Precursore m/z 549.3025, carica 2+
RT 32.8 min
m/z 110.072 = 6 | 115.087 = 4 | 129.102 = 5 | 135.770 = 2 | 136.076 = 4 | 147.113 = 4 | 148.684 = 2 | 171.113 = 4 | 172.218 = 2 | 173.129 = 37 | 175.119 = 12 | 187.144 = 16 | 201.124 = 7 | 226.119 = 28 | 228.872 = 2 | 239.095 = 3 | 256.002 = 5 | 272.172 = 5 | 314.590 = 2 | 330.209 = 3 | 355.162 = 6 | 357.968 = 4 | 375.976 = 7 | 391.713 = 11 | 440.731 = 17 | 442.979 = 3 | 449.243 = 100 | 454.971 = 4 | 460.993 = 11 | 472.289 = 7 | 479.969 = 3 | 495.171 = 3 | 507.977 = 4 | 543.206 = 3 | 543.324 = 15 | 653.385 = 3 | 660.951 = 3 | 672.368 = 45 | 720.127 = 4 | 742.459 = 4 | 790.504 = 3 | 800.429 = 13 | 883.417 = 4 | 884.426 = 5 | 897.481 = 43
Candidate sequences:
1. TVPQEASLPR, probability 99%
Mods: none
Molecular formula: C47H80N14O16
Precursor error: +2.5 ppm
Matched intensity: 72%
From protein: H(+)/Cl(-) exchange transporter 7 (CLCN7, P51798)
Position in protein: 747-756
Observed mass: 1096.590 Da
Residues whose order the peaks leave open: T1-V2, S7-L8
Marked peaks:
a2+: 173.129
y1+: 175.119
b2+: 201.124
int PQ: 226.119
y2+: 272.172
int PQE: 355.162
y7-H2O++: 391.713
y8-NH3++: 440.731
y8++: 449.243
y4+: 472.289
y5+: 543.324
y6+: 672.368
y7+: 800.429
y8+: 897.481

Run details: Sampled organism(s): Homo sapiens. Fragmentation used: HCD.